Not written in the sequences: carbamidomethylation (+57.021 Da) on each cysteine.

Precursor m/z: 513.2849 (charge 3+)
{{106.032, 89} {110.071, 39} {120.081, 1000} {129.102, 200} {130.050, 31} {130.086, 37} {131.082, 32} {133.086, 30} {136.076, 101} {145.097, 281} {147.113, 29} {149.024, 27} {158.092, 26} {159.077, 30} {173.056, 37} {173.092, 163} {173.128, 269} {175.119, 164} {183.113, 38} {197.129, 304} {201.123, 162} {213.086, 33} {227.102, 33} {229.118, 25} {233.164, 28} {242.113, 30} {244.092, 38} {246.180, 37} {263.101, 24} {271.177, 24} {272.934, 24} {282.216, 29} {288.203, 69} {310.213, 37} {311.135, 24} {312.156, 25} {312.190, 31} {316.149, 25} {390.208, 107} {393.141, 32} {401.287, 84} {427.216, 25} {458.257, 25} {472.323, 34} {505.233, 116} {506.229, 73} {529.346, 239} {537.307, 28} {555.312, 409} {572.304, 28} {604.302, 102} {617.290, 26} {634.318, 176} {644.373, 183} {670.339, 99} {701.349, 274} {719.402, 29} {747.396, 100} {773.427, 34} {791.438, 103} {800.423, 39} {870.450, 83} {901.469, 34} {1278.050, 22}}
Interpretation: KLYNDLFDGAIIR (toss-up, 50%); KLYNDLFDGALIR (toss-up, 50%)
These differ only by I and L, which have the same mass.
Observed mass: 1536.833 Da
Ion assignments (first sequence):
| m/z | ion |
|---|---|
| 175.119 | y1 |
| 288.203 | y2 |
| 401.287 | y3 |
| 472.323 | y4 |
| 529.346 | y5 |
| 644.373 | y6 |
| 791.438 | y7 |
| 634.318 | b5 |
| 747.396 | b6 |
| 158.092 | y1-NH3 |
| 271.177 | y2-NH3 |
| 773.427 | y7-H2O |
| 617.290 | b5-NH3 |
| 719.402 | a6 |
| 173.056 | int DG |
| 201.123 | int DL-CO |
| 229.118 | int DL |
| 244.092 | int DGA |
| 263.101 | int FD |
| 393.141 | int YND |
| 506.229 | int LYND |
| 120.081 | imm F |
| 136.076 | imm Y |

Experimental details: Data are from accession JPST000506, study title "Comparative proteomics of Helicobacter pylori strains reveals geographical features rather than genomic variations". Recorded for this sample: organism: Helicobacter pylori. The protease here was trypsin.